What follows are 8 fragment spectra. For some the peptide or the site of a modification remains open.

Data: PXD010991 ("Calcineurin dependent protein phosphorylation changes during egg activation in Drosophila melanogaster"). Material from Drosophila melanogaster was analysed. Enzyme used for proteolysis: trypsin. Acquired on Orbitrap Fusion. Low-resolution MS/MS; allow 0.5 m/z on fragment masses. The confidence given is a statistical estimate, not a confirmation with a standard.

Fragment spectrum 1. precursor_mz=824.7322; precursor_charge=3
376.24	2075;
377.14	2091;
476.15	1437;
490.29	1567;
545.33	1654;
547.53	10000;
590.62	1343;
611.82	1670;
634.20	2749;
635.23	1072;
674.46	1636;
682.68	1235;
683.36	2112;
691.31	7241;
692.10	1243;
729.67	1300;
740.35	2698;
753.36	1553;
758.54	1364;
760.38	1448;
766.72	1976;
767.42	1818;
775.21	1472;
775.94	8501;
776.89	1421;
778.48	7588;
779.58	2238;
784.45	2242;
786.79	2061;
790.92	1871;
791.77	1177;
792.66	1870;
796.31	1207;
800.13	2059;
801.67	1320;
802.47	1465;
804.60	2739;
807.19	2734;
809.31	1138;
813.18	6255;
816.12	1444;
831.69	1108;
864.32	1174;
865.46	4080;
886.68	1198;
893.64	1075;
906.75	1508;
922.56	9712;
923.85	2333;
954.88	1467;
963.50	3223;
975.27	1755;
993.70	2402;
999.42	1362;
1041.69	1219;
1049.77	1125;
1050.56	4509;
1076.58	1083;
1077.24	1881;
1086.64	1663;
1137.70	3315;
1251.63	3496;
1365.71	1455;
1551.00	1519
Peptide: [TMT6plex]-FVNSNN[Deamidated]GSSNNNAGSSGSGNK[TMT6plex] (70%); else [TMT6plex]-FVNSN[Deamidated]NGSSNNNAGSSGSGNK[TMT6plex] (10%); else [TMT6plex]-FVNSNNGSSN[Deamidated]NNAGSSGSGNK[TMT6plex] (10%)
The peaks do not settle the modification site.
Species: Drosophila melanogaster
Precursor neutral mass: 2471.175 Da
Explained peaks, taking the likeliest candidate: 376.24 (y1 +K[TMT6plex]), 490.29 (y2 +N), 547.53 (y3 +G), 634.20 (y4 +S), 691.31 (y5 +G), 778.48 (y6 +S), 865.46 (y7 +S), 922.56 (y8 +G), 993.70 (y9 +A), 999.42 (y19^2), 377.14 (b1 +[TMT6plex]-F), 1050.56 (b8), 1137.70 (b9 +S), 1251.63 (b10 +N), 1365.71 (b11 +N), 683.36 (b11^2), 740.35 (b12^2 +N), 775.94 (b13^2 +A), 804.60 (b14^2 +G), 760.38 (y6-H2O), 674.46 (b11-H2O^2 or y5-NH3), 963.50 (b7 or b18^2), 635.23 (y4 13C), 779.58 (y6 13C)

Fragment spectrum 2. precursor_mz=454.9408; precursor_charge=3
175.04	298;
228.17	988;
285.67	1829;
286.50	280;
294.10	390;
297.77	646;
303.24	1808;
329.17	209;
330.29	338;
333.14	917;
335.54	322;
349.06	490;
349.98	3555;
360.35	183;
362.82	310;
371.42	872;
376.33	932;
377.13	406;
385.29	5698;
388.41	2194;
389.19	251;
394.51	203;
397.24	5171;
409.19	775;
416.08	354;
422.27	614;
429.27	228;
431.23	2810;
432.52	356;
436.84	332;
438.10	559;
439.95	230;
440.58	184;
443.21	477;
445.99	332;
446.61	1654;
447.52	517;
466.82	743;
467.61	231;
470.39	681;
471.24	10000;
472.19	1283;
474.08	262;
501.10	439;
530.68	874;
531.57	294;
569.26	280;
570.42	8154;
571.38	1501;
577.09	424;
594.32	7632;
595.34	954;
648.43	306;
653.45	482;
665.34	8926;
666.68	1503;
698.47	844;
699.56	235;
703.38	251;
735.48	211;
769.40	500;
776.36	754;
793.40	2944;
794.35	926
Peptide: K[TMT6plex]LVQAYQQR (95%)
Explained intensity: 79%
Bonds covered: 7 of 8
Precursor neutral mass: 1361.801 Da
Explained peaks: 175.04 (y1 +R), 303.24 (y2 +Q), 431.23 (y3 +Q), 594.32 (y4 +Y), 297.77 (y4^2), 665.34 (y5 +A), 333.14 (y5^2), 793.40 (y6 +Q), 397.24 (y6^2), 446.61 (y7^2 +V), 471.24 (b2 +K[TMT6plex]L), 570.42 (b3 +V), 285.67 (b3^2), 698.47 (b4 +Q), 349.98 (b4^2), 385.29 (b5^2 +A), 466.82 (b6^2 +Y), 530.68 (b7^2 +Q), 376.33 (b5-H2O^2), 330.29 (a1), 472.19 (b2 13C), 571.38 (b3 13C), 595.34 (y4 13C), 699.56 (b4 13C), 794.35 (y6 13C)

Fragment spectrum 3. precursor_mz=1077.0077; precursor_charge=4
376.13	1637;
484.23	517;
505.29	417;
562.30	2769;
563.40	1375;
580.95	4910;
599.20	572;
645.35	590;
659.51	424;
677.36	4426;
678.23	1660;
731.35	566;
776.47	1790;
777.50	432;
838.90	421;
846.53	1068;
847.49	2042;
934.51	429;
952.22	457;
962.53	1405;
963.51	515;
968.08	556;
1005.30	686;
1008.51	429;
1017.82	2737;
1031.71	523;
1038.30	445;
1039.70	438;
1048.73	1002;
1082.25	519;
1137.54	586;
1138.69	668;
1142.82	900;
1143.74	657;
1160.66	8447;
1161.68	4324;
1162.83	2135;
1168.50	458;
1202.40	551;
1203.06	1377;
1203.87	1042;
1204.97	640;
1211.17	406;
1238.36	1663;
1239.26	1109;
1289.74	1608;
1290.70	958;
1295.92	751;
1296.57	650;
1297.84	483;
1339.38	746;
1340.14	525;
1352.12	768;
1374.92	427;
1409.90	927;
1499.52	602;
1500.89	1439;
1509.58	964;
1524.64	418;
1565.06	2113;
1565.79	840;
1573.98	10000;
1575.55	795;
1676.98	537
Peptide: [TMT6plex]-ASITEN[Deamidated]GGAEEESVAK[TMT6plex]ENGAADS[Phospho]SATEPTDAVDGEK[TMT6plex] (70%); else [TMT6plex]-ASITENGGAEEESVAK[TMT6plex]EN[Deamidated]GAADS[Phospho]SATEPTDAVDGEK[TMT6plex] (20%)
Species: Drosophila melanogaster
Precursor neutral mass: 4304.002 Da
Explained peaks, taking the likeliest candidate: 376.13 (y1 +K[TMT6plex]), 505.29 (y2 +E), 562.30 (y3 +G), 677.36 (y4 +D), 776.47 (y5 +V), 847.49 (y6 +A), 962.53 (y7 +D), 1160.66 (y9 +PT), 846.53 (b6), 1031.71 (b9 +GGA), 1138.69 (b18^2), 1203.06 (b20^2 +GA), 1238.36 (b21^2 +A), 1295.92 (b22^2 +D), 659.51 (y4-H2O), 580.95 (y9^2 or b10^2), 1289.74 (y10 or b11), 1565.06 (b27-NH3^2 or y26-NH3^2), 563.40 (y3 13C), 678.23 (y4 13C), 777.50 (y5 13C), 963.51 (y7 13C), 1161.68 (y9 13C)

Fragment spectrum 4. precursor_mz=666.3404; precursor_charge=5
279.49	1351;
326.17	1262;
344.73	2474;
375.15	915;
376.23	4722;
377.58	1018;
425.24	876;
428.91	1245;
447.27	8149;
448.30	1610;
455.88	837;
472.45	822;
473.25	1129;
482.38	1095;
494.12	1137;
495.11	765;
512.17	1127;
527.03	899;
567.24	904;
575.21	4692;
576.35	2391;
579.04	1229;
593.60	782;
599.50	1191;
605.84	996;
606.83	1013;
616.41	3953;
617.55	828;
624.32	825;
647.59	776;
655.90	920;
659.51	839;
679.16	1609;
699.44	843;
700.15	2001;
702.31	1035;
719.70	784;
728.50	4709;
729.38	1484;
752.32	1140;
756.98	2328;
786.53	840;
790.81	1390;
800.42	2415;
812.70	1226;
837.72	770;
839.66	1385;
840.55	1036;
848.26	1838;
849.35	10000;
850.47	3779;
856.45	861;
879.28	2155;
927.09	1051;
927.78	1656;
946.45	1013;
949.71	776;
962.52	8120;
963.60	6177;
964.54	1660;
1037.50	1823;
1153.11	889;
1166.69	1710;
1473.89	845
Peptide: [TMT6plex]-M[Oxidation]TEIELPVESVPSASLS[Phospho]PPT[Phospho]PALQAK[TMT6plex] isolated at M+1 (55%); else [TMT6plex]-M[Oxidation]TEIELPVESVPSAS[Phospho]LSPPT[Phospho]PALQAK[TMT6plex] isolated at M+1 (10%); else [TMT6plex]-M[Oxidation]TEIELPVESVPSAS[Phospho]LS[Phospho]PPTPALQAK[TMT6plex] isolated at M+1 (10%); else [TMT6plex]-M[Oxidation]TEIELPVES[Phospho]VPSASLSPPT[Phospho]PALQAK[TMT6plex] isolated at M+1 (5%); else other (20%)
The peaks do not settle the modification site.
Precursor neutral mass: 3326.666 Da (M+1 peak)
Explained peaks, taking the likeliest candidate: 376.23 (y1 +K[TMT6plex]), 447.27 (y2 +A), 575.21 (y3 +Q), 344.73 (y4^2 +L), 856.45 (y6 +PA), 428.91 (y6^2), 1037.50 (y7 +T[Phospho]), 616.41 (y9^2 +PP), 879.28 (y14^2), 849.35 (b5), 962.52 (b6 +L), 786.53 (y13-H3PO4^2), 702.31 (b4-H2O), 448.30 (y2 13C), 576.35 (y3 13C), 850.47 (b5 13C), 963.60 (b6 13C)

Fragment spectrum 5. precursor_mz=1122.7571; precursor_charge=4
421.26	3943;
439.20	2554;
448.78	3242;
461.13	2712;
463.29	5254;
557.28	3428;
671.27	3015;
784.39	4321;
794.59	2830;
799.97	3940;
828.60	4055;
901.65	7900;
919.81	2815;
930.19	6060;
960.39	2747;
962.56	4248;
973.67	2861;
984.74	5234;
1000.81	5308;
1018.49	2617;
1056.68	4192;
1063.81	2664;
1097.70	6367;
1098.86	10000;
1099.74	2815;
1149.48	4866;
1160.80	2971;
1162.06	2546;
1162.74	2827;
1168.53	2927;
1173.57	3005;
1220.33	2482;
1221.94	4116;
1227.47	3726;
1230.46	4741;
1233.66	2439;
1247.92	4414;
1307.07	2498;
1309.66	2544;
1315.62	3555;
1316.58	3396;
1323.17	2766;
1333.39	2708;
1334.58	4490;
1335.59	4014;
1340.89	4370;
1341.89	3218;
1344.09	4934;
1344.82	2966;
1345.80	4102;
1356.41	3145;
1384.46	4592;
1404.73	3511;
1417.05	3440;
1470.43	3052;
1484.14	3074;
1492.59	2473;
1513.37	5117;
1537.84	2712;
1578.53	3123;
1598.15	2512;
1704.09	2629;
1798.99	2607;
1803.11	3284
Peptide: [TMT6plex]-AQQLNSLLDQ[Deamidated]QEGFGGGGGGNNSTFDNFAGNS[Phospho]NSPFEVFR (25%); else [TMT6plex]-AQQLNSLLDQQEGFGGGGGGNNSTFDNFAGNSNS[Phospho]PFEVFR isolated at M+1 (25%); else [TMT6plex]-AQQLNSLLDQQ[Deamidated]EGFGGGGGGNNSTFDNFAGNS[Phospho]NSPFEVFR (10%); else [TMT6plex]-AQQLNSLLDQQEGFGGGGGGN[Deamidated]NSTFDNFAGNS[Phospho]NSPFEVFR (5%); else other (35%)
Precursor neutral mass: 4486.999 Da
Explained peaks, taking the likeliest candidate: 421.26 (y3 +VFR), 794.59 (y6 +PFE), 1162.74 (y9 +S[Phospho]NS), 1333.39 (y11 +GN), 1404.73 (y12 +A), 1417.05 (y27^2), 557.28 (b3 +[TMT6plex]-AQQ), 784.39 (b5 +LN), 984.74 (b7 +SL), 1097.70 (b8 +L), 1803.11 (b14), 1230.46 (b23^2), 1578.53 (b29^2), 1704.09 (y33-H3PO4^2), 1345.80 (b25-H2O^2), 1798.99 (b34-H3PO4^2), 1598.15 (b30-H2O^2 or b30-NH3^2)

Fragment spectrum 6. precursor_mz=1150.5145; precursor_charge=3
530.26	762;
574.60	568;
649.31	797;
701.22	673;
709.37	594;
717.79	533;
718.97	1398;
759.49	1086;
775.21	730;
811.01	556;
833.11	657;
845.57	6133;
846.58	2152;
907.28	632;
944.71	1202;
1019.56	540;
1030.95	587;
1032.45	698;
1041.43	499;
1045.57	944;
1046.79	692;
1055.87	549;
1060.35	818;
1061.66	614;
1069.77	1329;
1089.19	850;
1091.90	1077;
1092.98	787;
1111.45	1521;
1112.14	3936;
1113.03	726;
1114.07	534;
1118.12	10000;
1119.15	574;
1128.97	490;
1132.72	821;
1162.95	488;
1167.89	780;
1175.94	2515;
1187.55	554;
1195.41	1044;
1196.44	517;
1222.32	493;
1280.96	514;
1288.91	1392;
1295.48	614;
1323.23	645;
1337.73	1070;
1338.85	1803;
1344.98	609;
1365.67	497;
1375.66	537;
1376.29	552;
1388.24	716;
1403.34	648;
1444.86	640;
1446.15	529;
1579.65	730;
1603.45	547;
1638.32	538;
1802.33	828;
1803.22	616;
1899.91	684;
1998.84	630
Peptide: [TMT6plex]-AAASGGDNTAENSS[Phospho]ELDDNNDFVPVLSHHR isolated at M+1 (65%); else [TMT6plex]-AAASGGDNTAENS[Phospho]SELDDNNDFVPVLSHHR isolated at M+1 (15%); else [TMT6plex]-AAASGGDN[Deamidated]TAENSS[Phospho]ELDDNNDFVPVLSHHR (10%)
Species: Drosophila melanogaster
Precursor neutral mass: 3448.522 Da (M+1 peak)
Explained peaks, taking the likeliest candidate: 649.31 (y5), 845.57 (y7 +PV), 944.71 (y8 +V), 1091.90 (y9 +F), 833.11 (y14^2), 1288.91 (y22^2), 1403.34 (y24^2 +DN), 530.26 (b4), 759.49 (b7 +GGD), 1045.57 (b10 +NTA), 1375.66 (b13 +ENS), 1899.91 (b17), 1089.19 (y19-H3PO4^2), 1444.86 (b14-H3PO4), 846.58 (y7 13C), 1092.98 (y9 13C)

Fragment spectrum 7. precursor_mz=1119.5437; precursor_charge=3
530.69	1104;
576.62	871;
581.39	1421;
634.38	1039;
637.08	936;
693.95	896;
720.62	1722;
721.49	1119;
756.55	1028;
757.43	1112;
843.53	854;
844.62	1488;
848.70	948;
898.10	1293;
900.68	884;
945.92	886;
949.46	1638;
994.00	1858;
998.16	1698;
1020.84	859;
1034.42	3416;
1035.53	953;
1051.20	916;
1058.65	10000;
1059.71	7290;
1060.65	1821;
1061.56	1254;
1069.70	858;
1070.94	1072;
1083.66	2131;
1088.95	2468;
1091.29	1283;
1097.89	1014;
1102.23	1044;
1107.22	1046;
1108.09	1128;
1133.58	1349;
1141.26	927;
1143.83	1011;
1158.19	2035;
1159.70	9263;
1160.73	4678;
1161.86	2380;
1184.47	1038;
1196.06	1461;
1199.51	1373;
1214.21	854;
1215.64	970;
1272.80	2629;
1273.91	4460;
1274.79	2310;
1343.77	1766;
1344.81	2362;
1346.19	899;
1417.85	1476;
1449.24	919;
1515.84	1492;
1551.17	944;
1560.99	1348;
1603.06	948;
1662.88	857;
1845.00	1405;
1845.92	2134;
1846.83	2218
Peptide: [TMT6plex]-NTATES[Phospho]ETENENTNPAALTPLQSGEAK[TMT6plex] isolated at M+1 (30%); else [TMT6plex]-NTAT[Phospho]ESETENENTNPAALTPLQSGEAK[TMT6plex] isolated at M+1 (20%); else [TMT6plex]-NT[Phospho]ATESETENENTNPAALTPLQSGEAK[TMT6plex] isolated at M+1 (15%); else [TMT6plex]-NTATESET[Phospho]ENENTNPAALTPLQSGEAK[TMT6plex] isolated at M+1 (5%); else other (30%)
The peaks do not settle the modification site.
Precursor neutral mass: 3355.609 Da (M+1 peak)
Explained peaks, taking the likeliest candidate: 576.62 (y3 +EAK[TMT6plex]), 720.62 (y5 +SG), 848.70 (y6 +Q), 1058.65 (y8 +PL), 1159.70 (y9 +T), 1272.80 (y10 +L), 1343.77 (y11 +A), 756.55 (y13^2 +PA), 1107.22 (y19^2), 1515.84 (b11), 998.16 (b16-H2O^2), 637.08 (y10^2 or b9^2), 1059.71 (y8 13C), 1160.73 (y9 13C)

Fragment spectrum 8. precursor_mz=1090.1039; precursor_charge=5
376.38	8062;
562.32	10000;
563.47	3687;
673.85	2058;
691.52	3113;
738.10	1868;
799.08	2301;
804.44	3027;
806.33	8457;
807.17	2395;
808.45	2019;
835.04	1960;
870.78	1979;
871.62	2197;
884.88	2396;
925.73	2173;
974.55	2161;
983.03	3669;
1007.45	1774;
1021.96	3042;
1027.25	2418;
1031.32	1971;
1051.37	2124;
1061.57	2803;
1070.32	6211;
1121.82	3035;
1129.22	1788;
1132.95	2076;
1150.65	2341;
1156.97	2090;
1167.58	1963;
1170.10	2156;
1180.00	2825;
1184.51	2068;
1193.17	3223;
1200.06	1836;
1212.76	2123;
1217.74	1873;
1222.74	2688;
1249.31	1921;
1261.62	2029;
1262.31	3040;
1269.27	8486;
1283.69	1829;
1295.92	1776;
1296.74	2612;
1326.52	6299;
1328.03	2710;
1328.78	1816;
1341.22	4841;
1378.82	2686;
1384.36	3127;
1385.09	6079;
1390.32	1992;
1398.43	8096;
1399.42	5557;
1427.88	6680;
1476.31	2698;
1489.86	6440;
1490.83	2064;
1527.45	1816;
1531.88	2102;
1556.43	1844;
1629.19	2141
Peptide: [TMT6plex]-TTGETS[Phospho]PQAEK[TMT6plex]EDS[Phospho]ANEQSADPAVAAEEDESK[TMT6plex]QM[Oxidation]TLDEWK[TMT6plex] isolated at M+1 (25%); else [TMT6plex]-TTGET[Phospho]SPQAEK[TMT6plex]EDS[Phospho]ANEQSADPAVAAEEDESK[TMT6plex]Q[Deamidated]M[Oxidation]TLDEWK[TMT6plex] (15%); else [TMT6plex]-TTGET[Phospho]S[Phospho]PQAEK[TMT6plex]EDSANEQSADPAVAAEEDESK[TMT6plex]QM[Oxidation]TLDEWK[TMT6plex] isolated at M+1 (10%); else [TMT6plex]-TT[Phospho]GETS[Phospho]PQAEK[TMT6plex]EDSANEQSADPAVAAEEDESK[TMT6plex]QM[Oxidation]TLDEWK[TMT6plex] isolated at M+1 (10%); else other (40%)
Precursor neutral mass: 5445.483 Da (M+1 peak)
Explained peaks, taking the likeliest candidate: 376.38 (y1 +K[TMT6plex]), 562.32 (y2 +W), 691.52 (y3 +E), 806.33 (y4 +D), 1167.58 (y7 +M[Oxidation]TL), 870.78 (y10^2 +SK[TMT6plex]Q), 1121.82 (y14^2), 1156.97 (y15^2 +A), 835.04 (b11^2), 1132.95 (b16^2), 1261.62 (b18^2 +EQ), 1398.43 (b21^2 +SAD), 1531.88 (b24^2 +PAV), 1476.31 (b34^3), 1027.25 (b15-H3PO4^2), 1212.76 (b18-H3PO4^2), 1070.32 (prec-H3PO4^5), 563.47 (y2 13C), 807.17 (y4 13C)